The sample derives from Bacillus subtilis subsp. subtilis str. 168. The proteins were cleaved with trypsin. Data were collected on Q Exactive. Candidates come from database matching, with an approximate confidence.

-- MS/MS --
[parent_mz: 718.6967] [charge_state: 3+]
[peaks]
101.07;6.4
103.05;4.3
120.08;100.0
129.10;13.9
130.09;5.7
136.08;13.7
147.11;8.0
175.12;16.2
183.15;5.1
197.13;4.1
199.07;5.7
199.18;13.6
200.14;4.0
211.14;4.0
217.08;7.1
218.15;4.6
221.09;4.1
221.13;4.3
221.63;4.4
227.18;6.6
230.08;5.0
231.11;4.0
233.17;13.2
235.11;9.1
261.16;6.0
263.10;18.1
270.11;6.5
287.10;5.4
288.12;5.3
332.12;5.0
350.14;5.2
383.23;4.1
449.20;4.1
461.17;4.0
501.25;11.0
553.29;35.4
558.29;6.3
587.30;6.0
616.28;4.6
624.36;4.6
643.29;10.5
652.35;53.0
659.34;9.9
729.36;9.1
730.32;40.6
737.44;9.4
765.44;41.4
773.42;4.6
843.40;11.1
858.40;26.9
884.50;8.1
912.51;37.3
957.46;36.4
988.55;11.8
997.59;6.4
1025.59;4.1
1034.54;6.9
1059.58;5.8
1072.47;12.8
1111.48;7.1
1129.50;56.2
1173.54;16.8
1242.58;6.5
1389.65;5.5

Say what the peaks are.
immonium Q = 101.07, immonium F = 120.08, immonium Y = 136.08, y1 = 175.12, internal-N(deam)N = 230.08, internal-IF-28 = 233.17, internal-IF = 261.16, internal-GN(deam)N = 287.10, b7^2 = 383.23, b5 = 553.29, a6 = 624.36, y5 = 643.29, b6 = 652.35, y6 = 730.32, a7 = 737.44, b7 = 765.44, y7 = 843.40, b8 = 912.51, y8 = 957.46, a9 = 997.59, b9 = 1025.59, y9 = 1072.47, y10-18 = 1111.48, y10 = 1129.50, y11 = 1242.58, y12 = 1389.65

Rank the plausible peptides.
1) RGNPQVIFIGN(deam)NISSSYMR (90%)
2) RGNPQVIFIGNN(deam)ISSSYMR (5%)

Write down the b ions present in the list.
b5, b6, b7, b8 and b9.

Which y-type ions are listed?
y1, y5, y6, y7, y8, y9, y10, y11 and y12.

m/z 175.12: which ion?
m/z: 175.12 | Ion: y1 | Description: the last residue (R), charge 1+